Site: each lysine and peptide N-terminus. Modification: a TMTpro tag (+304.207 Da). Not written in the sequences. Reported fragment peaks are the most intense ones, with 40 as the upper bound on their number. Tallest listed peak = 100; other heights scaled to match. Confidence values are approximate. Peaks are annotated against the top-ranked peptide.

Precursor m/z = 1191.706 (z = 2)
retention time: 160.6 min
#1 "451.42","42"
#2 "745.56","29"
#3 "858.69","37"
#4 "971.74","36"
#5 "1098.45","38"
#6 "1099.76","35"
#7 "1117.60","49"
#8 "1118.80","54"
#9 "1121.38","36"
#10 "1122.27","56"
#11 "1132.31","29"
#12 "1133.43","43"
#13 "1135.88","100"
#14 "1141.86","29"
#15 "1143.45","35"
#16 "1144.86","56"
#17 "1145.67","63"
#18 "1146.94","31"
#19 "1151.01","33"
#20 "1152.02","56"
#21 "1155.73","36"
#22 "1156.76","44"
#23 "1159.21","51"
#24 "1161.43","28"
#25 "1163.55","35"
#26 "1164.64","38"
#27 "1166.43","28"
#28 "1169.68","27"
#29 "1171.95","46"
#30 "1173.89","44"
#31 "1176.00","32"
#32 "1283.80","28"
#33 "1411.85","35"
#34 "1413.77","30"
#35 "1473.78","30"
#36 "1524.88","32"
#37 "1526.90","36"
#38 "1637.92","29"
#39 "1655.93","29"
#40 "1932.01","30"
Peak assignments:
ion	m/z
y1 +K	451.42
y6	1155.73
y7 +Q	1283.80
y8 +Q	1411.85
y9 +L	1524.88
b5	745.56
b6 +L	858.69
b7 +L	971.74
b8 +Q	1099.76
b10 +QW	1413.77
b11 +I	1526.90
b12 +E	1655.93
y10 or b12-18	1637.92
Peptide: GGVQVLLQQWIEYIK (confidence 99%)
PTMs: only the fixed ones | Molecular formula: C100[13C]14H182N22[15N]4O28 | Bonds covered: 9 of 14 | Protein match: Cullin-4B (CUL4B, Q13620) | Location: 485-499

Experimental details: The sample originates from Homo sapiens. Sample details: strain: HEK293T; material: cultured cells; extract: AHA-labelled newly synthesized proteins, streptavidin enrichment. Protease for the digest: trypsin. The instrument was Orbitrap Fusion Lumos, and the fragmentation method was CID. Fragment m/z values are accurate only to about 0.5.